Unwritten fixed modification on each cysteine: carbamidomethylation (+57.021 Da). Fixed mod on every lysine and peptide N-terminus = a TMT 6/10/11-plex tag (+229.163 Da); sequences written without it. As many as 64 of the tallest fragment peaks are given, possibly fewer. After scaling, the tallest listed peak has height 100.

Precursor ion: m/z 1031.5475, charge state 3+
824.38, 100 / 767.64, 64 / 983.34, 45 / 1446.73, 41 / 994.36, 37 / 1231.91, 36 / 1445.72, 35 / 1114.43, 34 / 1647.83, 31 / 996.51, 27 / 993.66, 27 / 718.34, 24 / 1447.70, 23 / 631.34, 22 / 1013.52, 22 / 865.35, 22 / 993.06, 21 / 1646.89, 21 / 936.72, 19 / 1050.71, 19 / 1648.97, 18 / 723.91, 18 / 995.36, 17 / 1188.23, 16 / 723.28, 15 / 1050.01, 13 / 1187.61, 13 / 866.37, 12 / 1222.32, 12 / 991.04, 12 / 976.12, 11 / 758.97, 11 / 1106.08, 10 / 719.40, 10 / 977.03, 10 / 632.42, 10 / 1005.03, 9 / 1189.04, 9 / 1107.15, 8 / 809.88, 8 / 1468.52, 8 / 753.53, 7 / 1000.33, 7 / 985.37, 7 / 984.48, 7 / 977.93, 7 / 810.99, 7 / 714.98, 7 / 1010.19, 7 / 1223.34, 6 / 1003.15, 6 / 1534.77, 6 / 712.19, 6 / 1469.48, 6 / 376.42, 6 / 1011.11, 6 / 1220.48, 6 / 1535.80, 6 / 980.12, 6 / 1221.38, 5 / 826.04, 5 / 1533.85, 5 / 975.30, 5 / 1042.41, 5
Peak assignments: y1 376.42, y4 631.34, y5 718.34, y6 865.35, y7 994.36, y11 1446.73, y11²⁺ 723.91, b9 1533.85, b9²⁺ 767.64, b10 1646.89, b10²⁺ 824.38, b12²⁺ 936.72, b13²⁺ 993.66, b14²⁺ 1050.01, b15²⁺ 1114.43, b16²⁺ 1188.23, b17²⁺ 1231.91, y11-H2O²⁺ 714.98, y4+i 632.42, y5+i 719.40, y6+i 866.37, y7+i 995.36, y11+i 1447.70, b9+i 1534.77
Best hit: KENCPACSQLPQNIQ(deam)FSPSAK
Chance of being right: 25%
Close rivals: KEN(deam)CPACSQLPQNIQFSPSAK (25%); KENCPACSQLPQNIQFSPSAK isolated at M+1 (25%); KENCPACSQ(deam)LPQNIQFSPSAK (5%)

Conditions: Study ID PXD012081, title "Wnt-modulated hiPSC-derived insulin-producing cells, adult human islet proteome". Origin (species): Homo sapiens. Recorded for this sample: run type: fraction series; material: hiPSC-derived pancreatic endocrine cells and adult pancreatic islets (mixed in TMT pool); extract: basic pH reversed-phase peptide fraction. enzyme=trypsin. Data were collected with CID fragmentation on Orbitrap Fusion. Fragments were measured at unit resolution, so match them within 0.5 m/z.